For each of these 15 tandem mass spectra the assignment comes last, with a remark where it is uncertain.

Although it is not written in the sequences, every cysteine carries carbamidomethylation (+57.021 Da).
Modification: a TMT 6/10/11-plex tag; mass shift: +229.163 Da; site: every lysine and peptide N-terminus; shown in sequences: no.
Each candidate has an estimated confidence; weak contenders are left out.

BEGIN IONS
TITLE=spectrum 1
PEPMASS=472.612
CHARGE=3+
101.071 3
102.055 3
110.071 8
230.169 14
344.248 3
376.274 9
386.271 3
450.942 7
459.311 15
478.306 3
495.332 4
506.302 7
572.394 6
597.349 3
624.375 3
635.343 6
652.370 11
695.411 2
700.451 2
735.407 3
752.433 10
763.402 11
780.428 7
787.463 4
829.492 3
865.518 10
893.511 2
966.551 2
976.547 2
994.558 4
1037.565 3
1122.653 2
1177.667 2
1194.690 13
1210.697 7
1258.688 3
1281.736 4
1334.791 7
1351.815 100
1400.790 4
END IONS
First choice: RHEQLM[+15.9949]K
P(correct): 85%
Not ruled out: another sequence or form [15%]
Mods: oxidation on M6
Fragment ions: {"y1": 376.274, "b1": 386.271, "b3": 652.370, "b4": 780.428, "b5": 893.511, "y2-CH4SO": 459.311, "y3-CH4SO": 572.394, "y4-CH4SO": 700.451, "y5-CH4SO": 829.492, "y6-CH4SO": 966.551, "b2-NH3": 506.302, "b3-NH3": 635.343, "b4-NH3": 763.402, "b6-CH4SO": 976.547, "a2": 495.332, "a3": 624.375, "a4": 752.433, "a5": 865.518, "imm. Q": 101.071, "imm. E": 102.055, "imm. H": 110.071, "intact tag": 230.169}

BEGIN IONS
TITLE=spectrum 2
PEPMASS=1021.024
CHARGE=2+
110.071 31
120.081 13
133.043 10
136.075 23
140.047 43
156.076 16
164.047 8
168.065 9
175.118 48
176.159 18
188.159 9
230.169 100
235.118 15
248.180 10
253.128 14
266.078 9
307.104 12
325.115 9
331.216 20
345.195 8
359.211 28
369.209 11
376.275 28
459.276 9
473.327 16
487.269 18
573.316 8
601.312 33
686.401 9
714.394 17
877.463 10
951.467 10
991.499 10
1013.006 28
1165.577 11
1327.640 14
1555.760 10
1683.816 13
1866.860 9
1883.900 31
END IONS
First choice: EQNIYNVCFNEIIR
P(correct): 95%
Mods: only the fixed ones
Fragment ions: {"y1": 175.118, "y7": 951.467, "y10": 1327.640, "b1": 359.211, "b2": 487.269, "b3": 601.312, "b4": 714.394, "b5": 877.463, "b6": 991.499, "a1": 331.216, "a2": 459.276, "a3": 573.316, "a4": 686.401, "imm. F": 120.081, "imm. C(cam)": 133.043, "imm. Y": 136.075, "intact tag": 230.169}

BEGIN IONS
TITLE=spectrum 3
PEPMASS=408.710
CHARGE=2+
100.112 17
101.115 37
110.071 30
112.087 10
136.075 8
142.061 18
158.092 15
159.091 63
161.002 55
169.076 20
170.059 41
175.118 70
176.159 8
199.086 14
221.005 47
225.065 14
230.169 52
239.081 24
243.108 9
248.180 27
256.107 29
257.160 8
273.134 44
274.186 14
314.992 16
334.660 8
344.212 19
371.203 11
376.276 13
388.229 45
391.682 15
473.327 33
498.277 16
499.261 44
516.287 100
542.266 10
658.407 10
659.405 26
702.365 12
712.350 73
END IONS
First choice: no peptide assigned

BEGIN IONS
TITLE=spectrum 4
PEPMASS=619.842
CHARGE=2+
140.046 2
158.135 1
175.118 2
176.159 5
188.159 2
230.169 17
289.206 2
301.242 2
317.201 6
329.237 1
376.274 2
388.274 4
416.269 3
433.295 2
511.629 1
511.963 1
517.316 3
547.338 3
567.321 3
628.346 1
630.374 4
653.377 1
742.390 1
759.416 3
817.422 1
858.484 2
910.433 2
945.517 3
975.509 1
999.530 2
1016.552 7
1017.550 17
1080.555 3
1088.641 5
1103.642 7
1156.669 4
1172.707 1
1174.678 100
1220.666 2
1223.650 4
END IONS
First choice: SVEM[+15.9949]NGK
P(correct): 75%
Not ruled out: another sequence or form [25%]
Fragment ions: {"y1": 376.274, "y2": 433.295, "y3": 547.338, "b1": 317.201, "b2": 416.269, "y4-CH4SO": 630.374, "y5-CH4SO": 759.416, "y6-CH4SO": 858.484, "b4-CH4SO": 628.346, "b5-CH4SO": 742.390, "a1": 289.206, "a2": 388.274, "a3": 517.316, "intact tag": 230.169}

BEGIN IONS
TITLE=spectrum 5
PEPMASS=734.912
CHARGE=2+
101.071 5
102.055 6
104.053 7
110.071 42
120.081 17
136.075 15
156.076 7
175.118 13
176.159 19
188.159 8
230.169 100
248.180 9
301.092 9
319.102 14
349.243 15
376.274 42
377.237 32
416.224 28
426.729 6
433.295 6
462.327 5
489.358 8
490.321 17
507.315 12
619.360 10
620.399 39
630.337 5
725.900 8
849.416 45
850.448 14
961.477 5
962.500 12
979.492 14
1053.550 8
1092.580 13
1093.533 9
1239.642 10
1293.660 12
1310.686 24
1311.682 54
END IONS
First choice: FLEDDLMK
P(correct): 90%
Mods: only the fixed ones
Fragment ions: {"y1": 376.274, "y2": 507.315, "y3": 620.399, "y5": 850.448, "y6": 979.492, "y7": 1092.580, "b1": 377.237, "b2": 490.321, "b3": 619.360, "b5": 849.416, "b6": 962.500, "b7": 1093.533, "y6-H2O": 961.477, "a1": 349.243, "a2": 462.327, "p-H2O²⁺": 725.900, "imm. E": 102.055, "imm. M": 104.053, "imm. F": 120.081, "intact tag": 230.169}

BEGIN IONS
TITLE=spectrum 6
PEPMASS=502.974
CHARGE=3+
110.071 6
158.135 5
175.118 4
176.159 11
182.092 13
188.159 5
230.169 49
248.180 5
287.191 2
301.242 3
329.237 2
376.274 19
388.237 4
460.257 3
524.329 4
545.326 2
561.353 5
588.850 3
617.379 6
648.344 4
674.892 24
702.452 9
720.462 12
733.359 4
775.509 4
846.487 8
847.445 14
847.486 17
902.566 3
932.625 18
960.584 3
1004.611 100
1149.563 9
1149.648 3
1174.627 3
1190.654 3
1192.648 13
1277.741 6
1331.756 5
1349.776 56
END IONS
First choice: TEDAGAKK
P(correct): 75%
Not ruled out: another sequence or form [25%]
Fragment ions: {"y1": 376.274, "y5": 932.625, "y6²⁺": 524.329, "y7²⁺": 588.850, "b2": 460.257, "intact tag": 230.169}

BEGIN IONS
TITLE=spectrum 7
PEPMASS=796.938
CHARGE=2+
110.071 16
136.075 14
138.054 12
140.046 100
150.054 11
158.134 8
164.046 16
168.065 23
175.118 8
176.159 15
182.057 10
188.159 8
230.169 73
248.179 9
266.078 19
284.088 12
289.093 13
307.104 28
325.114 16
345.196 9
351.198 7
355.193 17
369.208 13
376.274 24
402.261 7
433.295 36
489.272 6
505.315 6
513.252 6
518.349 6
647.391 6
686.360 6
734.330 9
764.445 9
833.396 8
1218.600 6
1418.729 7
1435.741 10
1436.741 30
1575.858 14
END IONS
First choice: DGSNMVIEAAK
P(correct): 90%
Mods: only the fixed ones
Fragment ions: {"y1": 376.274, "y3": 518.349, "y4": 647.391, "b1": 345.196, "b5": 734.330, "b6": 833.396, "intact tag": 230.169}

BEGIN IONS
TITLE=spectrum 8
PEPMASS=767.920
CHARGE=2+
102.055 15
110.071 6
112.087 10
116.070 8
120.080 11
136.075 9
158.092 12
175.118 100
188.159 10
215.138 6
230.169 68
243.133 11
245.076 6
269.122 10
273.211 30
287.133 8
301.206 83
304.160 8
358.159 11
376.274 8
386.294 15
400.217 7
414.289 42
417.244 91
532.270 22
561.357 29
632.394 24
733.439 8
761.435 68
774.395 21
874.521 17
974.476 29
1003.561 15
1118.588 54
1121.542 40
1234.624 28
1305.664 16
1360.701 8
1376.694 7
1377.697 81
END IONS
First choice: no confident match

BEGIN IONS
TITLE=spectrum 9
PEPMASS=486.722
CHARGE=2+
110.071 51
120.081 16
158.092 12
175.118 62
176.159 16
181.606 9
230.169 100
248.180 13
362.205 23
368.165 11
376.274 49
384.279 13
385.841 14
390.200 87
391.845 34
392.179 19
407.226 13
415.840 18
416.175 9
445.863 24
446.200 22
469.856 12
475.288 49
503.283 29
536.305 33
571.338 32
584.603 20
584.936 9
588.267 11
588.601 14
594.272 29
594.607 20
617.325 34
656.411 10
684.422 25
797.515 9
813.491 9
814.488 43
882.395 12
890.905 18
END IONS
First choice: no confident match

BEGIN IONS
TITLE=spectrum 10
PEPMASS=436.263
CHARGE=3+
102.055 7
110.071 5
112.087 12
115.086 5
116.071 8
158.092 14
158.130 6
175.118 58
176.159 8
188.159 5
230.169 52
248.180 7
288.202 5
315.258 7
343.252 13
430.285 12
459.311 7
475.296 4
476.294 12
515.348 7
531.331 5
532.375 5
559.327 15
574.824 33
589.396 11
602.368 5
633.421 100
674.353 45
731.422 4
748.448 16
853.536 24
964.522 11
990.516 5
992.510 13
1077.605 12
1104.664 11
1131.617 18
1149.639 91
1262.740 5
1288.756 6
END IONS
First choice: LSEDTKR
P(correct): 50%
Not ruled out: ISEDTKR [50%]
Fragment ions under the best match: {"y1": 175.118, "y2": 532.375, "y3": 633.421, "y4": 748.448, "y6": 964.522, "b1": 343.252, "b2": 430.285, "b3": 559.327, "b4": 674.353, "y1-NH3": 158.092, "y2-NH3": 515.348, "y4-NH3": 731.422, "a1": 315.258, "a3": 531.331, "int(TK)": 459.311, "imm. E": 102.055, "imm. R-NH3": 112.087, "intact tag": 230.169}

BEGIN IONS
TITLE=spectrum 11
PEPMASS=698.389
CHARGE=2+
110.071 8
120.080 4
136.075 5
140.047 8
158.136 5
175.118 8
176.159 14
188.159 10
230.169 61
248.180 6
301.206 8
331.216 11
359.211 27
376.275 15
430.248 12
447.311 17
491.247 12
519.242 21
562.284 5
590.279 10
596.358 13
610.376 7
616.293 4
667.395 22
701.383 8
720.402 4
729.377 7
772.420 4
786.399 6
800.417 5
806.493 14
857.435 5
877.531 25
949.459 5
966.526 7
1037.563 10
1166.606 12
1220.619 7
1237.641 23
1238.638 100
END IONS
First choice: EARDTM[+15.9949]AK
P(correct): 65%
Not ruled out: another sequence or form [35%]
Fragment ions: {"y1": 376.275, "y2": 447.311, "y6": 966.526, "y7": 1037.563, "b1": 359.211, "b2": 430.248, "b4": 701.383, "b6": 949.459, "a1": 331.216, "intact tag": 230.169}

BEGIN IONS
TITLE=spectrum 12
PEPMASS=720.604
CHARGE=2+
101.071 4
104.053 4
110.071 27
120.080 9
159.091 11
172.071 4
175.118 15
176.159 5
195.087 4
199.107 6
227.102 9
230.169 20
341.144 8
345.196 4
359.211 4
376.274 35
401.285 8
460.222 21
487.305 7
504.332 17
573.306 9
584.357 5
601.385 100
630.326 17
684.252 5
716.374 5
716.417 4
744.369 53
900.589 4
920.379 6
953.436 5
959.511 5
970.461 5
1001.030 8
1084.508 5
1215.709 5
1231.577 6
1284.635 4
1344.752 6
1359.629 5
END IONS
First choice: unassigned

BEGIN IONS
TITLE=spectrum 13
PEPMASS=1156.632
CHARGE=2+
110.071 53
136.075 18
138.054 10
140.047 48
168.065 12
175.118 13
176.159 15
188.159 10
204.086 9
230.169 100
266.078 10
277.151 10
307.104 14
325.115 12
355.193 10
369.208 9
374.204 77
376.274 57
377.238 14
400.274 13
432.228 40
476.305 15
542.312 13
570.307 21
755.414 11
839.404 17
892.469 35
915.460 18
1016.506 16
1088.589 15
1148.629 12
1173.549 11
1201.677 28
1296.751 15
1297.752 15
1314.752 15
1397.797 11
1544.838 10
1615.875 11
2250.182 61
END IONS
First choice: SDGPSLETPPGPVMQTLK
P(correct): 60%
Not ruled out: another sequence or form [40%]
Fragment ions: {"y1": 376.274, "y10": 1296.751, "y11": 1397.797, "b2": 432.228, "b7": 915.460, "b8": 1016.506, "y12-NH3²⁺": 755.414, "intact tag": 230.169, "y10 iso1": 1297.752}

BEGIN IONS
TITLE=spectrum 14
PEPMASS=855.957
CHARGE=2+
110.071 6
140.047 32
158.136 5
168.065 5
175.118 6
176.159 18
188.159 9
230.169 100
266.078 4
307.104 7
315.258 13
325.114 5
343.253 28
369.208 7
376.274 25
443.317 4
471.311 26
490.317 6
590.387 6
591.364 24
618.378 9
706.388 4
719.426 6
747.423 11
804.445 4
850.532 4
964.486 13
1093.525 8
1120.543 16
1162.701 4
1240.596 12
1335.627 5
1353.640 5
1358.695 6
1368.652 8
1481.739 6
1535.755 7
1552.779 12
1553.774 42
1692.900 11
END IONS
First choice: none found

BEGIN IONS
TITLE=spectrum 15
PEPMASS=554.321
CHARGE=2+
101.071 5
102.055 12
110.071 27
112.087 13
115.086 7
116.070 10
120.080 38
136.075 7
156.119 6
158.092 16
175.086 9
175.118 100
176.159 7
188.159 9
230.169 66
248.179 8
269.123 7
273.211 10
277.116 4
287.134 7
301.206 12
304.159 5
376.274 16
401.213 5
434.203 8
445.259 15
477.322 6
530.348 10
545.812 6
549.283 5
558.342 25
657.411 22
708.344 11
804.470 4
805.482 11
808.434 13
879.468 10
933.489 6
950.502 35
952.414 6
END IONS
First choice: ASGIVFER
P(correct): 90%
Mods: only the fixed ones
Fragment ions: {"y1": 175.118, "y2": 304.159, "b1": 301.206, "b3": 445.259, "b4": 558.342, "b5": 657.411, "y1-NH3": 158.092, "y2-NH3": 287.134, "y3-NH3": 434.203, "a1": 273.211, "a4": 530.348, "int(FE)": 277.116, "imm. E": 102.055, "imm. R-NH3": 112.087, "imm. F": 120.080, "intact tag": 230.169}

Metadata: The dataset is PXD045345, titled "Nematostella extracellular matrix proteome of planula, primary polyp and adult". The sample is from Nematostella vectensis. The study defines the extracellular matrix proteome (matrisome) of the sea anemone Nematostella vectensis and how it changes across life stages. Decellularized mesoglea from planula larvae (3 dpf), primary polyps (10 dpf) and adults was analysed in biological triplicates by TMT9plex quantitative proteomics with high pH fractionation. The protein sample was treated with trypsin for digestion. MS used: Q Exactive.